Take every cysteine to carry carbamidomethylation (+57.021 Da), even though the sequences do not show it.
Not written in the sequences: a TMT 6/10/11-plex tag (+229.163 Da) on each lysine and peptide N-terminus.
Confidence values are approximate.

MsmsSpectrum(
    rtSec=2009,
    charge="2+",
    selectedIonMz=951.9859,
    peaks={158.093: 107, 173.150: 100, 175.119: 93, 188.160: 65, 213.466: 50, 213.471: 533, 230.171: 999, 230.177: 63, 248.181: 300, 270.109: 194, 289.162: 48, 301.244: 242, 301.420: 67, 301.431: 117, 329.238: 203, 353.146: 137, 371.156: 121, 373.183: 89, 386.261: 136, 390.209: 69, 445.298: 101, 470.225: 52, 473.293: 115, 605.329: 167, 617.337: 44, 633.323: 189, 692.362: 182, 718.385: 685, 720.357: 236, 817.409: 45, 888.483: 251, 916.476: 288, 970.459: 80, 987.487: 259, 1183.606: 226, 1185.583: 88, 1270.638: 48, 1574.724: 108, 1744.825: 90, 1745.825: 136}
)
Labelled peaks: tag ion at 230.171, y7 at 718.385, b7 at 916.476, y10 at 987.487, a7 at 888.483, a1 at 301.244, b5 at 720.357, y12 at 1183.606, b1 at 329.238, internal-PGD at 270.109, b4 at 633.323, a5 at 692.362, a4 at 605.329, b2 at 386.261, internal-PGDT at 371.156, b3 at 473.293, y16 at 1574.724, y1-NH3 at 158.093, a3 at 445.298, y1 at 175.119, y4-NH3 at 373.183, b10 at 1185.583, y10-NH3 at 970.459, y4 at 390.209, internal-PGDTV at 470.225, y13 at 1270.638, y3 at 289.162, b6 at 817.409, y6 at 617.337
Candidate: VGSCSPVPGDTVQTGGR (almost certain)
Formula: C75[13C]4H132N23[15N]O28S; Monoisotopic mass: 1901.9468 Da; Mass error: +5.5 ppm; Backbone bonds with an ion: 12 of 16; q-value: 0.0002; Source protein: Serine/threonine-protein kinase ULK2 (Ulk2, Q9QY01); Observed mass: 1901.957 Da; Order taken from the database: P8-D10, V12-Q13

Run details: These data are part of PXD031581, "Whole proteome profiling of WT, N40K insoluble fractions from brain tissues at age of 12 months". In terms of species, the sample is from Mus musculus. Sample conditions: run type: fraction series; material: hippocampus; time: 12 months of age; extract: RIPA-insoluble fraction (8 M urea, 2% SDS); tmt mix: wild type and N40K transgenic; fraction: 35. Proteins were digested with trypsin. Instrument and fragmentation method: Q Exactive HF, HCD.